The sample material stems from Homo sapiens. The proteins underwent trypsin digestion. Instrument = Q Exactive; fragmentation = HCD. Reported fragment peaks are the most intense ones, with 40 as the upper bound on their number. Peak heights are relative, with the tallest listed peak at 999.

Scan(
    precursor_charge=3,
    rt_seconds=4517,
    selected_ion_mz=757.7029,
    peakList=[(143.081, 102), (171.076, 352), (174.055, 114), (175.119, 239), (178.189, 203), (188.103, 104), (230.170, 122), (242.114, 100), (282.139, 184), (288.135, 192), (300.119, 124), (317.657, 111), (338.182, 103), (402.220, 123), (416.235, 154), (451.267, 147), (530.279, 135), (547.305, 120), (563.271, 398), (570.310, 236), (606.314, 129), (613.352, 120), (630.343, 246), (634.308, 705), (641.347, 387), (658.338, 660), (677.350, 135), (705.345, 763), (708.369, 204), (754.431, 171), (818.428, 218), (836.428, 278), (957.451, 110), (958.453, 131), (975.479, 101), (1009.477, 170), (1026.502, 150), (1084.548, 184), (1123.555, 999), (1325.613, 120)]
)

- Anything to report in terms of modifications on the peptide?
  Yes, it has a TMT 6/10/11-plex tag on the N-terminus, oxidation on M3 and oxidation to kynurenine on W11.

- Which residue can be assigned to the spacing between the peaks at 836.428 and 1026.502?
  The interval measures 190.074 and matches tryptophan (W) with oxidation to kynurenine, residue mass 190.074.

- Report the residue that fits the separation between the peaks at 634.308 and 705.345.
  The observed gap, 71.037, agrees with the residue mass of alanine (A), 71.037.

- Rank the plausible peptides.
  [+229.1629]-EGM[+15.9949]AALQSDPW[+3.9949]QQELYR
Confidence: 0.90

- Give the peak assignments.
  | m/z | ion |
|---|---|
| 175.119 | y1 |
| 338.182 | y2 |
| 451.267 | y3 |
| 708.369 | y5 |
| 836.428 | y6 |
| 1026.502 | y7 |
| 1123.555 | y8 |
| 1325.613 | y10 |
| 416.235 | b2 |
| 563.271 | b3 |
| 634.308 | b4 |
| 705.345 | b5 |
| 818.428 | b6 |
| 1009.477 | y7-NH3 |
| 570.310 | b4-CH4SO |
| 641.347 | b5-CH4SO |
| 754.431 | b6-CH4SO |
| 1084.548 | b9-CH4SO |
| 606.314 | a4 |
| 677.350 | a5 |
| 143.081 | AA internal |
| 288.135 | PW[+3.9949] internal |
| 300.119 | SDP internal |
| 230.170 | tag ion |

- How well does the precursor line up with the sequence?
  With a calculated m/z of 757.7020, the error comes to +1.2 ppm.

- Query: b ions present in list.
  b2, b3, b4, b5 and b6.